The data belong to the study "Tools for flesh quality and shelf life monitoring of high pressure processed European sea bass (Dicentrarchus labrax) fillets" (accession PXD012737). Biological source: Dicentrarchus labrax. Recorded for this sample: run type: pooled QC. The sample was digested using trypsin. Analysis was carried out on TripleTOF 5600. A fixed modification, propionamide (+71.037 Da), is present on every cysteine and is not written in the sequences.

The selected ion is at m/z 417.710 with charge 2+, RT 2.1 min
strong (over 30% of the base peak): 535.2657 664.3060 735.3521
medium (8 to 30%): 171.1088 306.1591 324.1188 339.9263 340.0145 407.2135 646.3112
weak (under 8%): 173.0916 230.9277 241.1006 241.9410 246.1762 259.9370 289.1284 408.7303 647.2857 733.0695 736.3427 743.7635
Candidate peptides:
#1 VAEQTMR [99%]
Mods: none | Elemental formula: C33H59N11O12S | Theoretical neutral mass: 833.4065 Da | Share of listed intensity explained: 71% | Cleavages seen: 5 of 6 | Precursor neutral mass: 833.405 Da
Interpreted peaks: 289.1284 y2-NH3; 306.1591 y2; 407.2135 y3; 535.2657 y4; 647.2857 y5-NH3; 664.3060 y5; 735.3521 y6